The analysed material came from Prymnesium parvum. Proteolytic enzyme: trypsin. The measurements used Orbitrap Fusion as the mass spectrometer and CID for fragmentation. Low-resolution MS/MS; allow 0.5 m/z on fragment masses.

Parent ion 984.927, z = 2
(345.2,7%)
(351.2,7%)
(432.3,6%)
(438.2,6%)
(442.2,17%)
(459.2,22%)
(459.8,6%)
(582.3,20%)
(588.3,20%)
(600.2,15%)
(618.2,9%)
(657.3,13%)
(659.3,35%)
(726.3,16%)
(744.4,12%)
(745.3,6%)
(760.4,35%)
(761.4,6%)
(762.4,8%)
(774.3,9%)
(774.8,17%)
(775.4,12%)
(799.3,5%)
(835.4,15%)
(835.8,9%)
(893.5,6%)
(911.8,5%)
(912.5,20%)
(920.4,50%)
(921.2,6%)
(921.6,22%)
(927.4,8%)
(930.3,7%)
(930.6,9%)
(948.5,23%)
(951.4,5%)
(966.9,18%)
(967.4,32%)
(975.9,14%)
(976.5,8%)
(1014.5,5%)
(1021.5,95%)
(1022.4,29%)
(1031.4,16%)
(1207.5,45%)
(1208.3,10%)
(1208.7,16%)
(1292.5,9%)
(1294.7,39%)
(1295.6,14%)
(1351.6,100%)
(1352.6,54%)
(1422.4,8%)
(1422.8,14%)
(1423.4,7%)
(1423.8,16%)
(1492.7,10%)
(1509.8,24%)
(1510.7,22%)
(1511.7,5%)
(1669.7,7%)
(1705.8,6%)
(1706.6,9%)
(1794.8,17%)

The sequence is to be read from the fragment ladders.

Precursor m/z = 984.927, charge = 2+, neutral mass = 1967.839 Da.

From a start of water plus a proton (19.018), the y ions read from the C-terminal end:
y 345.2: +326.2 = perhaps Y + Y
y 459.2: +114.0 = N
y 588.3: +129.1 = E
y 659.3: +71.0 = A
y 760.4: +101.1 = T
y 920.4: +160.0 = C(+57.02)
y 1021.5: +101.1 = T
y 1207.5: +186.0 = W
y 1294.7: +87.2 = S
y 1351.6: +56.9 = G
y 1422.8: +71.2 = A
y 1509.8: +87.0 = S
y 1669.7: +159.9 = C(+57.02)
Last y -> MH+ (whole peptide): 299.1 = possibly L/I + W (order not shown)

b series, read from the N-terminus, starting from a proton (1.007):
b 618.2: +617.2 = residues not identified by this step
b 762.4: +144.2 = possibly G + S (order not shown)
b 948.5: +186.1 = W
b 1794.8: +846.3 = residues not identified by this step
Subtract the last b ion from the whole peptide (MH+, less water): 156.0 = R

Across the two ladders, b 1794.8 to the complement of y 345.2: 170.1 = possibly A + V, or G + L/I (order not shown)

That gives [gap 299.1]C[+57.0215]SAGSWTC[+57.0215]TAEN[gap 170.1]R; these steps do not settle the rest.

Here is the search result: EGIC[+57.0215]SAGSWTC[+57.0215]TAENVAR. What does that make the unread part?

EGI accounts for the 299.1 gap (calc. 299.148).
VA accounts for the 170.1 gap (calc. 170.106).
Peptide mass: 1967.847 Da (calculated).

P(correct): 99%
What each peak is: y3 +VAR at 345.2, y4 +N at 459.2, y5 +E at 588.3, y6 +A at 659.3, y7 +T at 760.4, y8 +C[+57.0215] at 920.4, y9 +T at 1021.5, y10 +W at 1207.5, y11 +S at 1294.7, y12 +G at 1351.6, y13 +A at 1422.8, y14 +S at 1509.8, y15 +C[+57.0215] at 1669.7, y15++ at 835.4, b6 at 618.2, b8 +GS at 762.4, b9 +W at 948.5, b17 at 1794.8, b6-H2O at 600.2, b7-H2O at 657.3, b8-H2O at 744.4, b9-H2O at 930.6, b10-H2O at 1031.4, b12-H2O at 1292.5, b16-H2O at 1705.8, b16-NH3 at 1706.6, a4 at 432.3, b4-H2O or y4-NH3 at 442.2, b14-H2O or y14-NH3 at 1492.7, precursor-H2O++ at 975.9, b8-H2O isotope at 745.3, y7 isotope at 761.4, y9 isotope at 1022.4, y11 isotope at 1295.6, y12 isotope at 1352.6